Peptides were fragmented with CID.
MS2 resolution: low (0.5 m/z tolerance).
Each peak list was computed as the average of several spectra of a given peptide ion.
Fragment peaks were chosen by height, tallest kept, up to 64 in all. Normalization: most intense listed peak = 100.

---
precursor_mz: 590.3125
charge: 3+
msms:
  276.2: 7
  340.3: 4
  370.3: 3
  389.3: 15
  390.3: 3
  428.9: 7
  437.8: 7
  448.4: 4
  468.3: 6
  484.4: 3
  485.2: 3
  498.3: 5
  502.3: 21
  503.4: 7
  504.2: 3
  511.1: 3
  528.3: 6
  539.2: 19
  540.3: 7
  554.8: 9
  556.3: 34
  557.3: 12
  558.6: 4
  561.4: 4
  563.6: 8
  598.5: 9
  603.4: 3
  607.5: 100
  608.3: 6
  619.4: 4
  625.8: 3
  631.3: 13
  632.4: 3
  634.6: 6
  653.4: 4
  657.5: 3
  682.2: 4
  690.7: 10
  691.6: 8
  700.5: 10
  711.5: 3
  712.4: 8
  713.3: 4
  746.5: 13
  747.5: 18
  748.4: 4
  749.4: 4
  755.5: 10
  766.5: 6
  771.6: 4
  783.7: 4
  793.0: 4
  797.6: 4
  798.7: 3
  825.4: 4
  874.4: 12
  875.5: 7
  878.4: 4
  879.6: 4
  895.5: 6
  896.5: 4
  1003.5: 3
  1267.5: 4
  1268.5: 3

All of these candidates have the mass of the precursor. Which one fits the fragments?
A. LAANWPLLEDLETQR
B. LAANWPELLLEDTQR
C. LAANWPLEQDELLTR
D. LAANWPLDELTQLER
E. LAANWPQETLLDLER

C, that is, LAANWPLEQDELLTR. How many b and y ions does each candidate match? 11 for A, 10 for B, 18 for C, 10 for D and 7 for E.

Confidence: near certain
Peak identities: 276.2 -> y(2); 389.3 -> y(3); 502.3 -> y(4); 631.3 -> y(5); 746.5 -> y(6); 874.4 -> y(7); 437.8 -> y(7)^2+; 1003.5 -> y(8); 607.5 -> y(10)^2+; 700.5 -> y(11)^2+; 793.0 -> y(13)^2+; 370.3 -> b(4); 556.3 -> b(5); 653.4 -> b(6); 766.5 -> b(7); 895.5 -> b(8); 448.4 -> b(8)^2+; 690.7 -> b(12)^2+; 747.5 -> b(13)^2+; 484.4 -> y(4)-H2O; 598.5 -> y(10)-H2O^2+; 539.2 -> b(5)-NH3; 528.3 -> a(5); 390.3 -> y(3) iso1; 540.3 -> b(5)-NH3 iso1; 557.3 -> b(5) iso1; 632.4 -> y(5) iso1; 875.5 -> y(7) iso1; 896.5 -> b(8) iso1